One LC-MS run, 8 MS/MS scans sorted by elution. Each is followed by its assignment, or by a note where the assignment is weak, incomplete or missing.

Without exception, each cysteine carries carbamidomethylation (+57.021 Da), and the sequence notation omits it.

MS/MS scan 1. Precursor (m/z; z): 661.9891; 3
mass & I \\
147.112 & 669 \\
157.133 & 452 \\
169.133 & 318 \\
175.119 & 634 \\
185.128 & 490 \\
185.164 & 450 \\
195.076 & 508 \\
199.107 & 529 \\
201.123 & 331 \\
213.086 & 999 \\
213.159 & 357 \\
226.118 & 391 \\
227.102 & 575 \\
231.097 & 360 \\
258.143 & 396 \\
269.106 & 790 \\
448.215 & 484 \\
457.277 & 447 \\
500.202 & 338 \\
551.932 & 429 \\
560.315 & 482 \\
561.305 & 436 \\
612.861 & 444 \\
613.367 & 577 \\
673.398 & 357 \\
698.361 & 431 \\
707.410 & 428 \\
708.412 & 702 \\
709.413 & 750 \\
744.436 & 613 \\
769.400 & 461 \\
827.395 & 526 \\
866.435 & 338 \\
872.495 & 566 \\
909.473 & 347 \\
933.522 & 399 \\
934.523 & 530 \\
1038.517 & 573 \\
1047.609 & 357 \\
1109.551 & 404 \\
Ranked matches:
- ETVPEENTSNIAHLWDK isolated at M+1, probability 90%
PTMs: none; Molecular formula: C86H131N23O31; Stretches of unproven order: E1-T2, P4-I11, W15-D16
Marked peaks:
- 147.112: y1
- 213.086: b2-H2O
- 231.097: b2
- 448.215: y3
- 551.932: y14+++
- 561.305: y4
- 698.361: y5
- 769.400: y6
- 827.395: y14++
Likely interfering peptide: MHTTFEHDIQALGTQVR, 3+, precursor 662.00. Ions: y1 175.119, b2 269.106, y5 560.315, y6 673.398, y7 744.436, y8 872.495

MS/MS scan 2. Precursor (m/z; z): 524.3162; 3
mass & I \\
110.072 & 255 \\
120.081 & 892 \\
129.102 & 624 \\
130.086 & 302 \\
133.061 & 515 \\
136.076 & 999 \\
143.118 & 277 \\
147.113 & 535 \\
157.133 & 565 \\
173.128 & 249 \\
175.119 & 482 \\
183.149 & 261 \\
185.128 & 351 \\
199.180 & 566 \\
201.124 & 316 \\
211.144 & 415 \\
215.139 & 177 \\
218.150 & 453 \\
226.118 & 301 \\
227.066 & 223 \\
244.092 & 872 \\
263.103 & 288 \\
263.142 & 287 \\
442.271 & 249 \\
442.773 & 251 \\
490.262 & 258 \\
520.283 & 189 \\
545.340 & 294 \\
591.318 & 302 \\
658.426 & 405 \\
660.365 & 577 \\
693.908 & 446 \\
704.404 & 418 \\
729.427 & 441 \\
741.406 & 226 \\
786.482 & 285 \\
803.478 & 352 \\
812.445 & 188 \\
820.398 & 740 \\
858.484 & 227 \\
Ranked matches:
- IATARPPAFITTIAK, probability 80%
Marked peaks:
- 120.081: Imm-F
- 129.102: y1-H2O
- 130.086: y1-NH3
- 147.113: y1
- 157.133: a2
- 185.128: b2
- 201.124: y2-NH3
- 218.150: y2
- 693.908: y13++
- 704.404: b14-NH3++
- 729.427: y14++

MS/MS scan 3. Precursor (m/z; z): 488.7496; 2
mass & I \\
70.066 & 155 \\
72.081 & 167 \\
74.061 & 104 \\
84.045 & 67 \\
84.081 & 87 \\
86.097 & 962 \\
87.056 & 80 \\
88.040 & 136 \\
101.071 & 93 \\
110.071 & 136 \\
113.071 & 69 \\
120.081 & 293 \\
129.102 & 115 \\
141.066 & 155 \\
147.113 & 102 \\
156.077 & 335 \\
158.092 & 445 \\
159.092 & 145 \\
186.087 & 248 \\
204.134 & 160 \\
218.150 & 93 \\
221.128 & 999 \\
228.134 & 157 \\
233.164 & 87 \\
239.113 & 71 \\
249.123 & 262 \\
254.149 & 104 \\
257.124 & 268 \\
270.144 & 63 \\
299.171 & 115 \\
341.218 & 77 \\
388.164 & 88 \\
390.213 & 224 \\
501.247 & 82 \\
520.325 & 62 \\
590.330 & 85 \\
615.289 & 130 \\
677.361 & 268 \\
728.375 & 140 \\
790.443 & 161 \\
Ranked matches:
- TFINLMTH, probability 99%
PTMs: none; Molecular formula: C44H69N11O12S; Error: -0.1 ppm; Cleavage: one end was not made by the enzyme; Stretches of unproven order: T1-F2
Marked peaks:
- 74.061: a1
- 86.097: Imm-L/I
- 87.056: Imm-N
- 110.071: Imm-H
- 120.081: Imm-F
- 156.077: y1
- 221.128: a2
- 228.134: IN internal
- 239.113: y2-H2O
- 249.123: b2
- 257.124: y2
- 341.218: INL internal
- 388.164: y3
- 501.247: y4
- 615.289: y5
- 728.375: y6

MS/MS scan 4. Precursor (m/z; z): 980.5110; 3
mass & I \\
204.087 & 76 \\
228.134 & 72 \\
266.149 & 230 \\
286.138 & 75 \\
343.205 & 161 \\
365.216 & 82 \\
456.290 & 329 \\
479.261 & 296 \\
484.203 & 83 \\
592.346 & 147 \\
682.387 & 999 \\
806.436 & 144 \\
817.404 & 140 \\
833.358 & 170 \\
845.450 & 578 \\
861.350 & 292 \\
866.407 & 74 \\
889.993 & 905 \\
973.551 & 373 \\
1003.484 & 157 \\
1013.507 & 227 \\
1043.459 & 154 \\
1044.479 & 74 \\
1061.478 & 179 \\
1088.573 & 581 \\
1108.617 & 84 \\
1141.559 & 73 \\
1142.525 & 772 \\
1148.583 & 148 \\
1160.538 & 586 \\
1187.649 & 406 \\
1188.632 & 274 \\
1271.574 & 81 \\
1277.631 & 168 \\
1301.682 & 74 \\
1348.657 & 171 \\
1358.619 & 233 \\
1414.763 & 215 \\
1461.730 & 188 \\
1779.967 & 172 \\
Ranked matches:
- ALSECYHLSVPPAVNLVDKYPELPAR isolated at M+1, probability 90%
PTMs: only the fixed ones; Molecular formula: C133H208N34O39S; Stretches of unproven order: A1-H7, L8-S9, P11-V14, N15-L16, P21-E22, P24-R26
Marked peaks:
- 228.134: NL internal
- 266.149: PPA internal
- 343.205: y3
- 365.216: VPPA internal
- 456.290: y4
- 479.261: PPAVN internal
- 592.346: PPAVNL internal
- 682.387: y6
- 833.358: a7
- 845.450: y7
- 861.350: b7
- 889.993: y16++
- 973.551: y8
- 1043.459: b9-H2O
- 1061.478: b9
- 1088.573: y9
- 1142.525: b10-H2O
- 1160.538: b10
- 1187.649: y10
- 1414.763: y12

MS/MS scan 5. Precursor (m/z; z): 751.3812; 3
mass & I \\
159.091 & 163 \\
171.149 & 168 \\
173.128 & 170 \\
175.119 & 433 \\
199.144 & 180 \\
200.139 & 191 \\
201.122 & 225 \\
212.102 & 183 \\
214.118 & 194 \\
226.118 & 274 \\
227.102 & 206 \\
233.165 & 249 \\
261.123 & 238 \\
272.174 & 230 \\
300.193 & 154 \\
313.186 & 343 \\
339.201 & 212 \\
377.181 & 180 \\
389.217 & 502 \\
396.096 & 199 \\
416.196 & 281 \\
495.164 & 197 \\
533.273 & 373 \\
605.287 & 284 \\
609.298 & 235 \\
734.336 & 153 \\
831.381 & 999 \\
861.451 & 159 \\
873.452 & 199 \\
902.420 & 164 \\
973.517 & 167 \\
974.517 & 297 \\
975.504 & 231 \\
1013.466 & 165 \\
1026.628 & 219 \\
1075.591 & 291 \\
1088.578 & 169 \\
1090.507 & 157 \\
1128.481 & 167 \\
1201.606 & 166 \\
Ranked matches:
- LFQIPQISYASTAPELSDDR isolated at M+1, probability 90%
PTMs: none; Molecular formula: C100H155N25O34; Stretches of unproven order: L1-Q3, I4-A10, S11-T12, L16-D19
Marked peaks:
- 175.119: y1
- 233.165: a2
- 339.201: QIP internal
- 389.217: b3
- 416.196: y7++
- 605.287: y5
- 734.336: y6
- 831.381: y7
- 902.420: y8
- 1090.507: y10

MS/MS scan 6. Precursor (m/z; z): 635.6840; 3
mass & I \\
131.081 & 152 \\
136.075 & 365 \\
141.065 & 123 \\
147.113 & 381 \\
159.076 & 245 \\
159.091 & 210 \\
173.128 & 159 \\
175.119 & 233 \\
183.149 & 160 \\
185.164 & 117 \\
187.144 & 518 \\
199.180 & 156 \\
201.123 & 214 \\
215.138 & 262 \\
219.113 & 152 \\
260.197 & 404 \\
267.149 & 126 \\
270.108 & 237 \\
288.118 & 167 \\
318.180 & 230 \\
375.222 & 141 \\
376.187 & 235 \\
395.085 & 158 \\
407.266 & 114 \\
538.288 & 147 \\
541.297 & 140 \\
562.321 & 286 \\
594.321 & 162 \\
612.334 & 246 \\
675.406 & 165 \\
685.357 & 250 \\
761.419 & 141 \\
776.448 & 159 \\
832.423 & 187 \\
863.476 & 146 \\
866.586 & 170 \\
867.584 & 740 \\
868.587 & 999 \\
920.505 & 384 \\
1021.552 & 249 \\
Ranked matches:
- ASPSATLAALTGSTISNTLK isolated at M+1, probability 90%
PTMs: none; Molecular formula: C81H142N22O30; Stretches of unproven order: A1-S2, P3-L10, S16-T18
Marked peaks:
- 131.081: a2
- 141.065: b2-H2O
- 147.113: y1
- 159.076: b2
- 260.197: y2
- 541.297: PSATLA internal
- 562.321: y5
- 675.406: y6
- 776.448: y7
- 863.476: y8
- 920.505: y9
- 1021.552: y10

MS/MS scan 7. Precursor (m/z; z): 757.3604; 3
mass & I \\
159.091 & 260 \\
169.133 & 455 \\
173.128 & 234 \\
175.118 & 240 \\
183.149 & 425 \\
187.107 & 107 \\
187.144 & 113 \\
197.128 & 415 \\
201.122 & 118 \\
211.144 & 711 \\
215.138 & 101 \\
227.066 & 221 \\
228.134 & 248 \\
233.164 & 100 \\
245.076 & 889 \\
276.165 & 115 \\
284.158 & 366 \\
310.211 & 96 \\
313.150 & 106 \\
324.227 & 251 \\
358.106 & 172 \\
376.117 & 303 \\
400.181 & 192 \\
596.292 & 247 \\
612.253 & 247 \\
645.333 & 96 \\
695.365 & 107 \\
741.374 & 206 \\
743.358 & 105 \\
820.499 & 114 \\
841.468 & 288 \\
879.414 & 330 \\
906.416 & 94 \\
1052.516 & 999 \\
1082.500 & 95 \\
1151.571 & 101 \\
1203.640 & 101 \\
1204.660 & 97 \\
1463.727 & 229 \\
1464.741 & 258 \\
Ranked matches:
- EDMFPVSPSQVPDVHFFYK isolated at M+1, probability 90%
PTMs: none; Molecular formula: C107H149N23O30S; Stretches of unproven order: E1-D2, F4-S7, P8-V11, P12-V14, H15-K19
Marked peaks:
- 227.066: b2-H2O
- 245.076: b2
- 284.158: PVS internal
- 313.150: PSQ internal
- 358.106: b3-H2O
- 376.117: b3
- 400.181: SPSQ internal
- 741.374: y5
- 1052.516: y8
- 1463.727: y12
- 1464.741: y12 isotope

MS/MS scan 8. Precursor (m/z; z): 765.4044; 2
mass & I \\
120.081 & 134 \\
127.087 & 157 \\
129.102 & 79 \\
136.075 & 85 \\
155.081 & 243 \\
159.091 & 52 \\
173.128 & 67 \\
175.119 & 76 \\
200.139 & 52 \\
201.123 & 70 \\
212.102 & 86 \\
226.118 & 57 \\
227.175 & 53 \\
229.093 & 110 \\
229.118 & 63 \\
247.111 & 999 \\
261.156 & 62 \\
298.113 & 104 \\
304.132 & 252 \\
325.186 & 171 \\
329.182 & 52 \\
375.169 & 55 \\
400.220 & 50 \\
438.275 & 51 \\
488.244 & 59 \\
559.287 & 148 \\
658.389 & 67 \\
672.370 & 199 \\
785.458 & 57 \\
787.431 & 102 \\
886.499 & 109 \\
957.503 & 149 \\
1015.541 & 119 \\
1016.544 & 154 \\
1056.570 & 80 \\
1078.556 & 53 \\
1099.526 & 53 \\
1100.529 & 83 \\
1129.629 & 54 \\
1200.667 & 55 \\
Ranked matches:
- IPNIYAIGDVVAGPM, probability 99%
PTMs: none; Molecular formula: C70H112N16O20S; Error: -1.1 ppm; Cleavage: one end was not made by the enzyme; Stretches of unproven order: I1-N3, Y5-A6, G8-D9, P14-M15
Marked peaks:
- 127.087: GP-CO internal
- 136.075: Imm-Y
- 155.081: GP internal
- 212.102: PN internal
- 226.118: AGP internal
- 247.111: y2
- 304.132: y3
- 325.186: b3
- 375.169: y4
- 438.275: b4
- 559.287: PNIYA internal
- 672.370: b6
- 785.458: b7
- 957.503: b9
- 1056.570: b10

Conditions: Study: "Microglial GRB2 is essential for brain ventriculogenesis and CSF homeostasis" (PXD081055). The sample is from Mus musculus. Sample conditions: material: whole brain; genotype: wild type (Grb2 fl/fl control). The digest was prepared with trypsin. Mass spectrometer: Q Exactive Plus. Fragmentation method: HCD.